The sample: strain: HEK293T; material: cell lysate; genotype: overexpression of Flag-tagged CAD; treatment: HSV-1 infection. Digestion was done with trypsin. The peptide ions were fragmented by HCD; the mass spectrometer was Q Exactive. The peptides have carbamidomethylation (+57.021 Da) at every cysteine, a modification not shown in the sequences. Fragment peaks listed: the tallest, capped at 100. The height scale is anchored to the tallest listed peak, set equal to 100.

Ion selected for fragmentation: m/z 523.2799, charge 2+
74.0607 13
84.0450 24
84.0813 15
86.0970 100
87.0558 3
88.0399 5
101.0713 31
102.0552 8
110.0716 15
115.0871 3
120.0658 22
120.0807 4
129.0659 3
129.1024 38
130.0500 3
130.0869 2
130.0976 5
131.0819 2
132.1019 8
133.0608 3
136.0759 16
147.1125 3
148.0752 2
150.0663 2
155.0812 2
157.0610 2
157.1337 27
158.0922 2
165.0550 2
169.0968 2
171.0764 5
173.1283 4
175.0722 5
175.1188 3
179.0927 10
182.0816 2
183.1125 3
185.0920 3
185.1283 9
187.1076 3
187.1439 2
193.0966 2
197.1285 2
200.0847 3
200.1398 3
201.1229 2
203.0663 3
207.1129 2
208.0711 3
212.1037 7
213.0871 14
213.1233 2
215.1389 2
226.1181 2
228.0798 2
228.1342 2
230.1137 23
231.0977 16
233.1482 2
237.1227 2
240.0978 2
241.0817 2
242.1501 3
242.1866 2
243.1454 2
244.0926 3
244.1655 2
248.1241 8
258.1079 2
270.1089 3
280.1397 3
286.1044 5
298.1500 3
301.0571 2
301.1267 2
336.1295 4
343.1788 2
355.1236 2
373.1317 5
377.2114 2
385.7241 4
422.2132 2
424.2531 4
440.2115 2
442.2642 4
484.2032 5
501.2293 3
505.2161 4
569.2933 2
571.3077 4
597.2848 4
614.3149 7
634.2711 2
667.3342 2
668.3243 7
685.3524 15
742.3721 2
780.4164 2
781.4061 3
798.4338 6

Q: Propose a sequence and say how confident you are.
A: ALKEENIQT
How sure: firm
Alternative assignments: n/a

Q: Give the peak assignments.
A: 74.06 imm. T, 84.05 imm. E-H2O, 84.08 imm. K-NH3, 86.10 imm. L/I, 87.06 imm. N, 101.07 imm. Q, 102.06 y1-H2O+, 120.07 y1+, 157.13 a2+, 185.13 b2+, 200.14 int(NI-CO), 213.12 b4-NH3++, 228.13 int(NI), 230.11 y2-H2O+, 231.10 y2-NH3+, 242.15 int(IQ), 242.19 int(LK), 244.09 int(EN), 248.12 y2+, 343.18 b6++, 355.12 int(EEN-H2O), 373.13 int(EEN), 422.21 y7-H2O++, 424.25 b4-H2O+, 442.26 b4+, 501.23 int(KEEN), 571.31 b5+, 667.33 b6-H2O+, 668.32 b6-NH3+, 685.35 b6+, 780.42 b7-H2O+, 781.41 b7-NH3+, 798.43 b7+

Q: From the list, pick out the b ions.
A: b2, b4, b5, b6 and b7.